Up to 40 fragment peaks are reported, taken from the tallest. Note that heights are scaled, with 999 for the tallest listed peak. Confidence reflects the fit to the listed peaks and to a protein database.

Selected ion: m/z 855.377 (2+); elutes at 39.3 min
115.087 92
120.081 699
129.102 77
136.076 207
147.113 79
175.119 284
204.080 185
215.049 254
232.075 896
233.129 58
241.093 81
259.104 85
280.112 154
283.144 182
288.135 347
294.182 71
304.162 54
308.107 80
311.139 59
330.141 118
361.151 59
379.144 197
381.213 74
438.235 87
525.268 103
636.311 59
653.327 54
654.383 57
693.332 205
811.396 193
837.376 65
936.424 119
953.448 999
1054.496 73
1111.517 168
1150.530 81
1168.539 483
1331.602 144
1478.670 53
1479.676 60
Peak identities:
175.12  y1
304.16  y2
636.31  y5
693.33  y6
953.45  y8
1054.50  y9
1111.52  y10
1168.54  y11
1331.60  y12
1478.67  y13
232.08  b2
379.14  b3
936.42  y8-NH3
1150.53  y11-H2O
204.08  a2
280.11  int. C[Carbamidomethyl]F-CO
283.14  int. FY-CO
308.11  int. C[Carbamidomethyl]F
311.14  int. FY
120.08  immonium F
136.08  immonium Y
1479.68  y13 13C
Ranking:
  AC[Carbamidomethyl]FYGGTPYGGQFER, firm
PTMs: carbamidomethylation on C2; Explained intensity: 74%; Cleavages seen: 10 of 14; Source protein: Nucleolar RNA helicase 2 (DDX21, Q9NR30); Residues: 290-304; Protein's organism: Homo sapiens; Measured neutral mass: 1708.739 Da; Order not shown by the fragments: A1-C2, P8-Y9, G11-F13

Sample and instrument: Sample: Homo sapiens. Sample conditions: clinical group: histologically normal; time: adult; material: CD4+ T cells; extract: basic reversed-phase peptide fractionation; method: basic reversed-phase fractionation, LTQ Orbitrap Velos; fraction: 06. Fragmentation used: HCD.